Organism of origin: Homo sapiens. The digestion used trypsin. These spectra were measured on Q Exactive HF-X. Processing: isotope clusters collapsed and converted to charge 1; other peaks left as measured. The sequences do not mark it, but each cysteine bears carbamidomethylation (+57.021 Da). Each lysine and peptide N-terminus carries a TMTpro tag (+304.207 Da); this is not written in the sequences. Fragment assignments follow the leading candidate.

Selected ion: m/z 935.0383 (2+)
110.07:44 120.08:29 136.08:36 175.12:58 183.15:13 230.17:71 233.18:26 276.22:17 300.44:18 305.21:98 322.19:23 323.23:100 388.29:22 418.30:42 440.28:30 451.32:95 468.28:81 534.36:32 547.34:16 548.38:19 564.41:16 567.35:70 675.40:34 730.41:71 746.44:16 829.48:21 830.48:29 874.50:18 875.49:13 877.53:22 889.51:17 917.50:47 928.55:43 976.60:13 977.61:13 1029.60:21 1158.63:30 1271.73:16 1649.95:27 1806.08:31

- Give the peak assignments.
  451.32 y1 | 468.28 b1 | 567.35 b2 | 730.41 b3 | 829.48 b4 | 928.55 b5 | 1029.60 b6 | 1158.63 b7 | 1271.73 b8 | 534.36 y2-CH4SO | 877.53 y5-CH4SO | 976.60 y6-CH4SO | 440.28 a1 | 136.08 imm(Y) | 305.21 cleaved tag | 977.61 y6-CH4SO 13C

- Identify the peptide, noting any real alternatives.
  {"YVYVVTELM[Oxidation]K": 0.99}